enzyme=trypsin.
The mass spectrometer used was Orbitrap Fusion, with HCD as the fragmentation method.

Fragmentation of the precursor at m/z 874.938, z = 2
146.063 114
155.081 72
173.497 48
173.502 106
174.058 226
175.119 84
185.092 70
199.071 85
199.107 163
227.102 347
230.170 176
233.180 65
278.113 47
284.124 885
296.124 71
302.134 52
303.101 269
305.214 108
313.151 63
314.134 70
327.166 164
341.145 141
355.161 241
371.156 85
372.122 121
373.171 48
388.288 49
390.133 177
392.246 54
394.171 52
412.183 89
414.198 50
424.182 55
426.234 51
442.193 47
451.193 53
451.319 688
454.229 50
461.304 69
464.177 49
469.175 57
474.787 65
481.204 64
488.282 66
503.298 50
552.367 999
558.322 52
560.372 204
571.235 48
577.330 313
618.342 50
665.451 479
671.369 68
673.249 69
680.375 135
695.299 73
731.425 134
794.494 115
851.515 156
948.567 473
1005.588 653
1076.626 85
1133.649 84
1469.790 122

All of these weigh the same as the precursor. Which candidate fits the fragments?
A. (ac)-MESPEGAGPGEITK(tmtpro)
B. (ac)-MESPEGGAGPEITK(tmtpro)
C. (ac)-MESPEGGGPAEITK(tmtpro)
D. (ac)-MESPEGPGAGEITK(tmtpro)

Answer: A

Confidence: 99%
Explained peaks: 451.319: y1 +K(tmtpro); 552.367: y2 +T; 665.451: y3 +I; 794.494: y4 +E; 851.515: y5 +G; 948.567: y6 +P; 1005.588: y7 +G; 503.298: y7^2+; 1076.626: y8 +A; 1133.649: y9 +G; 680.375: y11^2+ +PE; 174.058: b1 +(ac)-M; 303.101: b2 +E; 390.133: b3 +S; 673.249: b6 +PEG; 558.322: y9-H2O^2+; 671.369: y11-H2O^2+; 372.122: b3-H2O; 469.175: b4-H2O; 146.063: a1; 155.081: GP internal; 185.092: SP internal; 199.107: PE-CO internal; 227.102: PE internal; 284.124: PEG internal; 296.124: ESP-H2O internal; 314.134: ESP internal; 341.145: GPGE internal; 355.161: PEGA internal; 371.156: SPEG internal; 412.183: PEGAG internal; 305.214: cleaved tag